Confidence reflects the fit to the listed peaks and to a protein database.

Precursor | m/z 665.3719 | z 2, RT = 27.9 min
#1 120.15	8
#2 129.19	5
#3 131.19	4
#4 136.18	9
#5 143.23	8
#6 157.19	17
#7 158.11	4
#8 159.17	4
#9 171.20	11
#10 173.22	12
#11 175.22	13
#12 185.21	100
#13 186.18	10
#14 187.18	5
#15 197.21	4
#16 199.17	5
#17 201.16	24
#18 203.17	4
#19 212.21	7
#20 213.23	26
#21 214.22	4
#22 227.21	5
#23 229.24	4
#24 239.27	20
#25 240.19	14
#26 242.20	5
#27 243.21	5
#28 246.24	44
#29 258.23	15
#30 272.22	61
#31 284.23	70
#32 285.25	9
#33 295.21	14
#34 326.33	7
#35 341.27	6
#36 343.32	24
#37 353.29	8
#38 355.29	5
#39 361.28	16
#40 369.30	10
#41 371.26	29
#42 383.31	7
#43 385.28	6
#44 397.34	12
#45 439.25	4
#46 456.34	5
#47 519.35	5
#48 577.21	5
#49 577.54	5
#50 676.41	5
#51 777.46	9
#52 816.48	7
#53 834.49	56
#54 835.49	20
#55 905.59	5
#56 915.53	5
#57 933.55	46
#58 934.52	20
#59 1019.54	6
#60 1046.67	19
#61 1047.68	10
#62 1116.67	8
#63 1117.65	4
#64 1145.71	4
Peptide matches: {"IAVIVGTVTDDAR": "99%"}
Mods: none | Calculated mass: 1328.7300 Da | Mass error: -0.6 ppm | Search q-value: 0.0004 | Neutral mass: 1328.729 Da | Specificity: one end was not made by the enzyme | Residues the ladder does not order: I1-A2, T9-D10
Matched peaks: 175.22 y1+; 246.24 y2+; 361.28 y3+; 577.21 y5+; 676.41 y6+; 777.46 y7+; 834.49 y8+; 933.55 y9+; 1046.67 y10+; 1145.71 y11+; 185.21 b2+; 284.23 b3+; 397.34 b4+; 229.24 y2-NH3+; 343.32 y3-H2O+; 816.48 y8-H2O+; 915.53 y9-H2O+; 369.30 a4+; 157.19 a2+ or y1-H2O+; 835.49 y8+ iso1; 934.52 y9+ iso1; 1047.68 y10+ iso1

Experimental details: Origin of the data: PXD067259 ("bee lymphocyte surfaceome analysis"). The sample analysed here came from Apis mellifera. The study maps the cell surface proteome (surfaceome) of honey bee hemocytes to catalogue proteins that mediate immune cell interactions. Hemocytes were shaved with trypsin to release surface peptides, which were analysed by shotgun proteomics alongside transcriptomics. Digestion of the proteins employed trypsin. Fragmentation by HCD; spectra measured on Orbitrap Exploris 240. Expect fragment mass errors of up to 0.5 m/z.